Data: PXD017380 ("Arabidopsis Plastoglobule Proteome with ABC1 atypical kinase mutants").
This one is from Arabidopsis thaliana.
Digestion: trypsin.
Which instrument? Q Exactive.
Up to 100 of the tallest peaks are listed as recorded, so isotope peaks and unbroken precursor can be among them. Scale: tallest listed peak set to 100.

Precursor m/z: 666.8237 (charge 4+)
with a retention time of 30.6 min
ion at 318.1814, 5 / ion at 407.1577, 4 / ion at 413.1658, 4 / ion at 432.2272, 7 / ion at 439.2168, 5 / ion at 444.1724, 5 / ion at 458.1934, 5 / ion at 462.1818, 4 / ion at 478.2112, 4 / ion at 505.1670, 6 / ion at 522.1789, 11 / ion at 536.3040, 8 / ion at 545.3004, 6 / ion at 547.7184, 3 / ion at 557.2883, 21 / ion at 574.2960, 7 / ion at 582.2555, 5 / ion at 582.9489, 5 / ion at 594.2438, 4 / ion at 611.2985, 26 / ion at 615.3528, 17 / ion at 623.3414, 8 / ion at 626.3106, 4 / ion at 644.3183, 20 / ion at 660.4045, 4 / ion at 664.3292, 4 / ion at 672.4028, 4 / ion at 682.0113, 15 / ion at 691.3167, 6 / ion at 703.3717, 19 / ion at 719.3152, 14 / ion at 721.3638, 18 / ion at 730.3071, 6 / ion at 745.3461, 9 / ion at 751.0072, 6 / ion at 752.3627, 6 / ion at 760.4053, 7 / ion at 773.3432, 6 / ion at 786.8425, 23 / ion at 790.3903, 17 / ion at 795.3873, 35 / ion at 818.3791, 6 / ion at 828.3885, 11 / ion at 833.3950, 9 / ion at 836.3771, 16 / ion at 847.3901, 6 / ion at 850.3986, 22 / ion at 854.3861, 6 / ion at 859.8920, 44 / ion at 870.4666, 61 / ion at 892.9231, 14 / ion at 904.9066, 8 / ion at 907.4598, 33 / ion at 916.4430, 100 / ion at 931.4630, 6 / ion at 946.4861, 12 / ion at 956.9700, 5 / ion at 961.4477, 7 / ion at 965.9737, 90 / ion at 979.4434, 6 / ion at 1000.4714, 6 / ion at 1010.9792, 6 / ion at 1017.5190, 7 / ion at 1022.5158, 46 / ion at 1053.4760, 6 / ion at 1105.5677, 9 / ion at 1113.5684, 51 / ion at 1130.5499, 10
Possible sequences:
1. YDQDVIVLESHDHPGGAAHSFEIK, probability 90%
Formula: C118H174N32O39; Share of listed intensity explained: 51%; Neutral mass: 2663.266 Da
Explained peaks: b3 at 407.16, b4 at 522.18, y4 at 536.30, y11^2 at 557.29, y17^3 at 611.30, y5 at 623.34, y18^3 at 644.32, y19^3 at 682.01, y6 at 760.41, y15^2 at 795.39, b7 at 833.40, y16^2 at 859.89, y17^2 at 916.44, b8 at 946.49, y18-18^2 at 956.97, y18^2 at 965.97, y19^2 at 1022.52, y11 at 1113.57